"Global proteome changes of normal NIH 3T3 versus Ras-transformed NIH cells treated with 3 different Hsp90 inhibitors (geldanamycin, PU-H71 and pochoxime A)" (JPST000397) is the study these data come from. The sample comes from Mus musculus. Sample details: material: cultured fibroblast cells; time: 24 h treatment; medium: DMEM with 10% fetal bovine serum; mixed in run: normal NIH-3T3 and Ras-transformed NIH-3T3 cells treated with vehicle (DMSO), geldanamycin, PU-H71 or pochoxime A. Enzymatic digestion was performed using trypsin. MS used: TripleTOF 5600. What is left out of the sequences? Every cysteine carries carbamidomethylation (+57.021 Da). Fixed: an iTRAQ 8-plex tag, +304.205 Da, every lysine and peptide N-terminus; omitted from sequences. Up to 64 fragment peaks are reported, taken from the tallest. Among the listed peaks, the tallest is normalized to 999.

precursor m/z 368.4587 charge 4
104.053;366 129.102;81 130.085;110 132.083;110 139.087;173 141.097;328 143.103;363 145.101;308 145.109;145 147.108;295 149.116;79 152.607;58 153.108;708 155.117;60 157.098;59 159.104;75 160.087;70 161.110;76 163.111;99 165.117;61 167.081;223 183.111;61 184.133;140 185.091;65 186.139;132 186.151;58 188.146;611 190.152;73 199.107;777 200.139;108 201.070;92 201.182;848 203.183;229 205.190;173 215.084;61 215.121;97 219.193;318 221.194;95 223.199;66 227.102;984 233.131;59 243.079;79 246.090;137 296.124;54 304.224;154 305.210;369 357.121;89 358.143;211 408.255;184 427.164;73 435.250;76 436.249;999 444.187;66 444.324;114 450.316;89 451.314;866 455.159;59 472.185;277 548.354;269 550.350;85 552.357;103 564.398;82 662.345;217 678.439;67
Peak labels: 451.314 is y1, 564.398 is y2, 678.439 is y3, 436.249 is b1, 662.345 is b3, 408.255 is a1, 472.185 is internal PEMN, 104.053 is imm. M, 305.210 is whole tag
Top candidate: MPEMNIK (secure)
Backbone bonds with an ion: 5 of 6
From protein: AHNAK nucleoprotein (Ahnak, E9Q616)
Protein's organism: Mus musculus
Neutral mass: 1469.806 Da